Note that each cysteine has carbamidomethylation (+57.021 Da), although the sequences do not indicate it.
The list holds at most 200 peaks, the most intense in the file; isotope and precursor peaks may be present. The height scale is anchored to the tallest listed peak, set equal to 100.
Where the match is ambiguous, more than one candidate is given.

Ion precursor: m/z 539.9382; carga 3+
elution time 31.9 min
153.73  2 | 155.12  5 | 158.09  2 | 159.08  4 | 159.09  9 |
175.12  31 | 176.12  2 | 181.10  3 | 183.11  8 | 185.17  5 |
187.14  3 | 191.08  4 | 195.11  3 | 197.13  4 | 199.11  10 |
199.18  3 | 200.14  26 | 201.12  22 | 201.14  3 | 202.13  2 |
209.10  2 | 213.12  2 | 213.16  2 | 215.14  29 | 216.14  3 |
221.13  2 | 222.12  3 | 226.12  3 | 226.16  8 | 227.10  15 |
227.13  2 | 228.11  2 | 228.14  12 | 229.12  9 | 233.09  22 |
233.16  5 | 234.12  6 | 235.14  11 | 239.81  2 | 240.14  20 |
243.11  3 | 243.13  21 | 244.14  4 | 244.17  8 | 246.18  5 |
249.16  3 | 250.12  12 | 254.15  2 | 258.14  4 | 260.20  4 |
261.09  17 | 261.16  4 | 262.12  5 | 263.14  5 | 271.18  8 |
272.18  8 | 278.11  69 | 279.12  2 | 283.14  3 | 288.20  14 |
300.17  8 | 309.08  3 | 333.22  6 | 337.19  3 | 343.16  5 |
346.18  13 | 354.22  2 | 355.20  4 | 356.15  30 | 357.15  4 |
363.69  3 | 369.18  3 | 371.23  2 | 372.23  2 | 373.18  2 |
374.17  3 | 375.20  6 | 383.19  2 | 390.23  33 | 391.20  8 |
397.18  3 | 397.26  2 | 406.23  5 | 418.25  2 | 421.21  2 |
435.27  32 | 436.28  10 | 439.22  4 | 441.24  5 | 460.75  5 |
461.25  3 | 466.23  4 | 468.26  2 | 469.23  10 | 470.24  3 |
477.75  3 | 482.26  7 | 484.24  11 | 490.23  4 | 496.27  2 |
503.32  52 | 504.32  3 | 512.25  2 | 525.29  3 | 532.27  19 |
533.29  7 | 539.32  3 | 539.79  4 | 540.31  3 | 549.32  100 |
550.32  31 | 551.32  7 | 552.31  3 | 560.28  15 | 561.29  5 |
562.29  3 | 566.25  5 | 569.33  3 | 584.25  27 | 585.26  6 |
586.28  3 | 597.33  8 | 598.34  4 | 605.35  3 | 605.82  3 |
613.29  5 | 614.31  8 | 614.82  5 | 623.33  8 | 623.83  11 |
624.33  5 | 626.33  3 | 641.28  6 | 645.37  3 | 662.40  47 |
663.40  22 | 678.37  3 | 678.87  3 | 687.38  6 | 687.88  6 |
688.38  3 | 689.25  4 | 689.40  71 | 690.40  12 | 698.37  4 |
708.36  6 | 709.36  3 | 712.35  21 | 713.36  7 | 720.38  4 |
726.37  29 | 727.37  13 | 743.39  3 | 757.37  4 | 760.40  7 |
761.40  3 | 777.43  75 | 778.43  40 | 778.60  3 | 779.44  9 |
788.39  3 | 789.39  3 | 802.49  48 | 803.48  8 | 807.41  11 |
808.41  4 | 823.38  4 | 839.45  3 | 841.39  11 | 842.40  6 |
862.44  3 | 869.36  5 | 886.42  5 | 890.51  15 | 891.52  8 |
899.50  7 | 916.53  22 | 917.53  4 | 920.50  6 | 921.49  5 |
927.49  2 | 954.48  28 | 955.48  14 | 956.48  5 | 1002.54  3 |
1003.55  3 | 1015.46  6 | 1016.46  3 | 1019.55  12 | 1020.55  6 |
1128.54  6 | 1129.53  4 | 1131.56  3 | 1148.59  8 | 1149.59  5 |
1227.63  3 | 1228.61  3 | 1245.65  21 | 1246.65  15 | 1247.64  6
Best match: NLYVLEEMNDHIK 90%
Chemical formula: C71H112N18O23S; Theoretical neutral mass: 1616.7868 Da; Mass error: +3.7 ppm; Share of listed intensity explained: 5%; Cleavages seen: 9 of 12; Precursor neutral mass: 1616.793 Da; Order not fixed by the main ion series: N1-L2, N9-D10, I12-K13
What each peak is:
mz,ion
260.20,y(2) +IK
397.26,y(3) +H
626.33,y(5) +ND
757.37,y(6) +M
886.42,y(7) +E
1015.46,y(8) +E
1128.54,y(9) +L
614.31,y(10)(2+) +V
228.14,b(2) +NL
391.20,b(3) +Y
374.17,b(3)-17
200.14,a(2)
201.14,a(2)+i
1016.46,y(8)+i
Probable second peptide in the scan: IEKPEEIDINFIR/3 at m/z 539.30, with y(1) 175.12, b(2) 243.13, y(2) 288.20, b(3) 371.23, y(3) 435.27, y(4) 549.32, b(5) 597.33, y(5) 662.40, b(6) 726.37, y(6) 777.43, b(7) 839.45, y(7) 890.51, b(8) 954.48, y(9) 1148.59, y(10) 1245.65

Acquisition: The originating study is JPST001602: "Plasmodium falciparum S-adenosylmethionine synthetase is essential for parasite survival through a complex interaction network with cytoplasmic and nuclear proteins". Conditions of this sample: organism: Plasmodium falciparum; strain: NF54; extract: streptavidin pull-down of biotinylated proteins; method: nanoLC-MS/MS Orbitrap Exploris 480 DDA positive mode. Proteins were cut into peptides with trypsin. Ions fragmented via HCD.